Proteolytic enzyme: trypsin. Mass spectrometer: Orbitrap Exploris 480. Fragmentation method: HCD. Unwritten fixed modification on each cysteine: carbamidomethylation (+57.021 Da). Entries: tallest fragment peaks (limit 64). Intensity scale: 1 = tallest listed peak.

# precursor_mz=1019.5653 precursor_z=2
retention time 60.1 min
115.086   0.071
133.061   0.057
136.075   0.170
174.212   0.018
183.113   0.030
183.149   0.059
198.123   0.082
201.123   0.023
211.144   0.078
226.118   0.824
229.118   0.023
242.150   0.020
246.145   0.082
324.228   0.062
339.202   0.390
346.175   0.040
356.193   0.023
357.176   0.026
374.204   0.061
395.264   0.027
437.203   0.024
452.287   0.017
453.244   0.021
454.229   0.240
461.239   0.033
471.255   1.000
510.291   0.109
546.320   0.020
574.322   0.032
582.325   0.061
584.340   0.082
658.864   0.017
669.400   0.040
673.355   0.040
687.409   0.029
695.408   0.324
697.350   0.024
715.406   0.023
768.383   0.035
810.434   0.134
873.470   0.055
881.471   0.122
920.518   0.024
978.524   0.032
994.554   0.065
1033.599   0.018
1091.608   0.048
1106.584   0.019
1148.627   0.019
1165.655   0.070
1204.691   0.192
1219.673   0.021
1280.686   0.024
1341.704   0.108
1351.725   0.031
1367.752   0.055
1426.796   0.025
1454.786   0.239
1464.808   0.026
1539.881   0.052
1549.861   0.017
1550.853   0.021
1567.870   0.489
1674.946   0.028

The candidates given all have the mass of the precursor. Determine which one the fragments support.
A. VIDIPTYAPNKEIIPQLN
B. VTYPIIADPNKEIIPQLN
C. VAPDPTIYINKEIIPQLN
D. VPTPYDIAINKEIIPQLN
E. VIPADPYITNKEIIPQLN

Candidate B: VTYPIIADPNKEIIPQLN. Number of matched b and y ions: 10 for A, 18 for B, 8 for C, 8 for D and 8 for E.

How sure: 99%
What each peak is: 133.06 [y1]; 136.08 [Y immonium]; 183.11 [b2-H2O]; 183.15 [int PI-CO]; 198.12 [int PQ-CO]; 201.12 [b2]; 211.14 [int PI]; 226.12 [int PQ]; 229.12 [y2-NH3]; 242.15 [int QL]; 246.15 [y2]; 324.23 [int PII]; 339.20 [int IPQ]; 346.18 [b3-H2O]; 356.19 [y3-H2O]; 357.18 [y3-NH3]; 374.20 [y3]; 395.26 [int PIIA]; 452.29 [int IIPQ]; 453.24 [y4-H2O]; 454.23 [y4-NH3]; 461.24 [b4]; 471.26 [y4]; 510.29 [int PIIAD]; 574.32 [b5]; 582.33 [int PNKEI]; 584.34 [y5]; 669.40 [b6-H2O]; 687.41 [b6]; 695.41 [int PNKEII]; 873.47 [b8]; 1148.63 [y10-NH3]; 1165.66 [y10]; 1280.69 [y11]; 1341.70 [b12]; 1351.73 [y12]; 1426.80 [a13]; 1454.79 [b13]; 1464.81 [y13]; 1539.88 [a14]; 1549.86 [b14-H2O]; 1550.85 [b14-NH3]; 1567.87 [b14]; 1674.95 [y15]